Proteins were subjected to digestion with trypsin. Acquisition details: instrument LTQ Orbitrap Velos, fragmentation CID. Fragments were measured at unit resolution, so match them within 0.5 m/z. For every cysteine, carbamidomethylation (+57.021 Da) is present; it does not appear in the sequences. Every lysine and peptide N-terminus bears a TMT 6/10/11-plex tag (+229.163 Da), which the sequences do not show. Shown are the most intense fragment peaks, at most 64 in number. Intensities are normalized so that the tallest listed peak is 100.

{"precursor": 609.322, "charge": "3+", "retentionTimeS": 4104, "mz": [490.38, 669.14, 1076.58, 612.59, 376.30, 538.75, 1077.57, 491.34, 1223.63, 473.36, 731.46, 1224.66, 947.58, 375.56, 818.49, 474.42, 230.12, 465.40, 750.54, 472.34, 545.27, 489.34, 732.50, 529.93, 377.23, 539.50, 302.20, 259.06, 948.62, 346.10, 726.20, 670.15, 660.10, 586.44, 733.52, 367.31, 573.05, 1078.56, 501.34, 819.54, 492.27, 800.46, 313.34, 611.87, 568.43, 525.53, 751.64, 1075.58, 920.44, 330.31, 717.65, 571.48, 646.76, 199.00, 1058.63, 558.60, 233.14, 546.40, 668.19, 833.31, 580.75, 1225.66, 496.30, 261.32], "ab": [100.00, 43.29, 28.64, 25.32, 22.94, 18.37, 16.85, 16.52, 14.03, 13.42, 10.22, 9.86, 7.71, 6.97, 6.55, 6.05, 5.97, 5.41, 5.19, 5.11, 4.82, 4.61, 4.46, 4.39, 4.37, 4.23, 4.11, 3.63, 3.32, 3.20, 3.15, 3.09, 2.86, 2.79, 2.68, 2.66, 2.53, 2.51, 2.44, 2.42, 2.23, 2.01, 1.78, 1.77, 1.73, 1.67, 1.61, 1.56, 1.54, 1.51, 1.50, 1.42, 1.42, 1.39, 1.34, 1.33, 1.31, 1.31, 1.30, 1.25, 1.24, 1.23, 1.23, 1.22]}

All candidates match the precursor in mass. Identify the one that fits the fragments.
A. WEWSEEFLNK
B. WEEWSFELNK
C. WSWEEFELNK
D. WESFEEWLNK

The answer is A. Looking at matched b and y ions, we get 11 for A, 7 for B, 7 for C and 5 for D.

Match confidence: very strong
Marked peaks: y3^2 (302.20); y1 (376.30); y1 isotope (377.23); b5-18^2 (465.40); y2-18 (472.34); y2-17 (473.36); y2 (490.38); y2 isotope (491.34); b6-18^2 (529.93); b6^2 (538.75); b2 (545.27); b2 isotope (546.40); y3-17 (586.44); b7^2 (612.59); b8^2 (669.14); b3 (731.46); y4 (750.54); y4 isotope (751.64); b4-18 (800.46); b4 (818.49); b4 isotope (819.54); b5 (947.58); b5 isotope (948.62); b6 (1076.58); b6 isotope (1077.57); b7 (1223.63); b7 isotope (1224.66)